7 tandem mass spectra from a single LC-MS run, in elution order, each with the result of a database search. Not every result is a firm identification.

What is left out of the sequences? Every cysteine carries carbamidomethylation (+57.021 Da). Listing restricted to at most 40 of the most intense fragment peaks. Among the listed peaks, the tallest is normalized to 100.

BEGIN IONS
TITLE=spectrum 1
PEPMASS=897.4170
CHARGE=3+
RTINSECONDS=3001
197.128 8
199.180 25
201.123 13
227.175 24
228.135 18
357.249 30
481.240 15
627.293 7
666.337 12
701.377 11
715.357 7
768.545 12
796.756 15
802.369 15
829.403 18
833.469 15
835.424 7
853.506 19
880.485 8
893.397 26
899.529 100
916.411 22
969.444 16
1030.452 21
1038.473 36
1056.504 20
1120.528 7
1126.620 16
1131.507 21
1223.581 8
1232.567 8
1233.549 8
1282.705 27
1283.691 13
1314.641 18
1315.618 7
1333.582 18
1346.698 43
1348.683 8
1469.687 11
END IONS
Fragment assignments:
- y7, 802.369
- y8 +N, 916.411
- y9 +N, 1030.452
- y10 +T, 1131.507
- y11 +T, 1232.567
- y12 +T, 1333.582
Top hit: STPPPSSSLSSESLTTTNNSNSTHEK, 60%

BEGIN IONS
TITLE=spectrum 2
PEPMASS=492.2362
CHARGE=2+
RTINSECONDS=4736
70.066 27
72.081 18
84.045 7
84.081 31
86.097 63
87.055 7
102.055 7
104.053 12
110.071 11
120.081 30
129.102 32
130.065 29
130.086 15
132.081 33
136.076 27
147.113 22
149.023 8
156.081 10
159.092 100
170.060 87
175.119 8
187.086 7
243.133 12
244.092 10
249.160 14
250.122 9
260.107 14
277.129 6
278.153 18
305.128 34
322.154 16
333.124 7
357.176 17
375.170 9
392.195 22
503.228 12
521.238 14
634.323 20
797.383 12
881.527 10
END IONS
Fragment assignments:
- y1 +K, 147.113
- y2 +M, 278.153
- y3 +N, 392.195
- y4 +E, 521.238
- y5 +L, 634.323
- y6 +Y, 797.383
- y1-H2O, 129.102
- y1-NH3, 130.086
- y3-NH3, 375.170
- y4-H2O, 503.228
- a2, 322.154
- int. LE, 243.133
- int. EN, 244.092
- int. LEN, 357.176
- immonium E-H2O, 84.045
- immonium K-NH3, 84.081
- immonium L/I, 86.097
- immonium N, 87.055
- immonium E, 102.055
- immonium M, 104.053
- immonium Y, 136.076
- immonium W, 159.092
Top hit: WYLENMK, 99%
Molecular formula: C46H66N10O12S

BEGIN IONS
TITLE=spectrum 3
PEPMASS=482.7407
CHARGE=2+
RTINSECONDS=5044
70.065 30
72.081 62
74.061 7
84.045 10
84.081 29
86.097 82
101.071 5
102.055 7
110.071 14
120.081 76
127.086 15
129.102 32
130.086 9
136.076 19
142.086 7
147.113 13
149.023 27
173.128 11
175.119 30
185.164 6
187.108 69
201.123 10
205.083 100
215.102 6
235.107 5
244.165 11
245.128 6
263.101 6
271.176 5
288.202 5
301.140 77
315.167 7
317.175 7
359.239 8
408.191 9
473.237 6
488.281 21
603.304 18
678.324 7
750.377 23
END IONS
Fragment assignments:
- y1 +R, 175.119
- y2 +I, 288.202
- y3 +A, 359.239
- y4 +E, 488.281
- y5 +D, 603.304
- y6 +F, 750.377
- b2 +DV, 215.102
- y2-NH3, 271.176
- a2, 187.108
- int. FD-CO, 235.107
- int. FD, 263.101
- immonium V, 72.081
- immonium E-H2O, 84.045
- immonium L/I, 86.097
- immonium E, 102.055
- immonium F, 120.081
Top hit: DVFDEAIR, 99%
Molecular formula: C42H65N11O15

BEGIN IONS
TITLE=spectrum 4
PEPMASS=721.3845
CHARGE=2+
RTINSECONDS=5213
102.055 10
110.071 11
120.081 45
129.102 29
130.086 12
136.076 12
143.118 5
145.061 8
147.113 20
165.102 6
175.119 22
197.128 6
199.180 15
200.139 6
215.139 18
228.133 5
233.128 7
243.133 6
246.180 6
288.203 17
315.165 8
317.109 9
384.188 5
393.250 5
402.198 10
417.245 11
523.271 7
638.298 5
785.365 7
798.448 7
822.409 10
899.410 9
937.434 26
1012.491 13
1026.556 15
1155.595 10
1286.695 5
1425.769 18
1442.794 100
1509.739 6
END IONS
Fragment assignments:
- y1 +K, 147.113
- y2 +V, 246.180
- y3 +F, 393.250
- b2 +EL, 243.133
- y1-H2O, 129.102
- y1-NH3, 130.086
- a1, 102.055
- a2, 215.139
- immonium F, 120.081
- immonium Y, 136.076
Top hit: ELSEKYDAIFVK, 90%
Molecular formula: C67H104N14O21
Likely interfering peptide: SGDGILNFDTSSTK (2+, m/z 721.34): b2 145.061, b4 317.109, y5 523.271, y6 638.298, y7 785.365, y8 899.410, y9 1012.491

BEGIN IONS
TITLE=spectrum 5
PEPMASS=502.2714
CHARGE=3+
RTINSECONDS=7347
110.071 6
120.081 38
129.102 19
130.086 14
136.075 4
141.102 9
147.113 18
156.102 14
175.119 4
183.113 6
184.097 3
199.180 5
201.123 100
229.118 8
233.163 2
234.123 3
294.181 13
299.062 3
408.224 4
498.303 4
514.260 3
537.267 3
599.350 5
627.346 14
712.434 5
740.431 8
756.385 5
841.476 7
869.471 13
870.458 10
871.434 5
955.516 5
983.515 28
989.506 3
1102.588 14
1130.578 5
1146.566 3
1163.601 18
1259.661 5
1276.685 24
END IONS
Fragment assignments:
- y1 +K, 147.113
- y2 +F, 294.181
- y3 +N, 408.224
- y4 +E, 537.267
- y9, 1163.601
- y10 +I, 1276.685
- b2 +DI, 229.118
- y1-H2O, 129.102
- y1-NH3, 130.086
- y9-NH3, 1146.566
- y10-NH3, 1259.661
- a2, 201.123
- int. ILRD, 498.303
- int. LRDE, 514.260
- immonium F, 120.081
Top hit: DIILRDELENFK, 99%
Molecular formula: C67H109N17O22

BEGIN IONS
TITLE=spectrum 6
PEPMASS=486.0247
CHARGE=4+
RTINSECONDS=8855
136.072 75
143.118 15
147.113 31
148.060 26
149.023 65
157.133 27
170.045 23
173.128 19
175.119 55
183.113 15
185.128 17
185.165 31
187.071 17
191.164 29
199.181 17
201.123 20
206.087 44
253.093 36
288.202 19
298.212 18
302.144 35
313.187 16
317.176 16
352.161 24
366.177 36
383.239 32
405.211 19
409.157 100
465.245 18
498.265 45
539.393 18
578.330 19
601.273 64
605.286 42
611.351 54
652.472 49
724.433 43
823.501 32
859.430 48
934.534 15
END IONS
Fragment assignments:
- y1 +K, 147.113
- y3 +HV, 383.239
- y4 +D, 498.265
- y5 +I, 611.351
- y6 +L, 724.433
- y7 +V, 823.501
- b3 +KFE, 405.211
- y8-NH3, 934.534
- b8-H2O, 859.430
- int. AIQ, 313.187
- int. DHV, 352.161
- int. IDH, 366.177
- int. IDHV, 465.245
Top hit: KFEVNTSAIQVLIDHVK, 90%
Molecular formula: C88H145N23O26

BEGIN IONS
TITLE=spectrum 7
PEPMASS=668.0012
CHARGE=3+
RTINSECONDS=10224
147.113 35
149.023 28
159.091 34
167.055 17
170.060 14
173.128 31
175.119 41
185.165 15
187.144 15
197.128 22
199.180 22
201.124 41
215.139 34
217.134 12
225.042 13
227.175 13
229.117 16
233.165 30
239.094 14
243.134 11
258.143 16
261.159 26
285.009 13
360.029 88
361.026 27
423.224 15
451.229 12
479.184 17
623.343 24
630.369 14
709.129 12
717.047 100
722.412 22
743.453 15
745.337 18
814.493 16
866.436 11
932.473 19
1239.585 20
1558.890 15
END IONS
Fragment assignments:
- y1 +K, 147.113
- y3 +FE, 423.224
- y5 +SL, 623.343
- y6 +V, 722.412
- b2 +VP, 197.128
- b8, 745.337
- y2-H2O, 258.143
Top hit: VPSSSSEAFSTSLVSLFEK, 90%
Molecular formula: C89H140N20O32

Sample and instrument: The biological source of the sample is Schistosoma mansoni. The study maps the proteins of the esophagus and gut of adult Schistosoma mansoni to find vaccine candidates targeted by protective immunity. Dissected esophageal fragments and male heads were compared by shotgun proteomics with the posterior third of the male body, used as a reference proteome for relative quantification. Conditions of this sample: material: male posterior third (back end); time: adult, 45 days after mouse infection; sex: male. The peptides result from digestion with trypsin.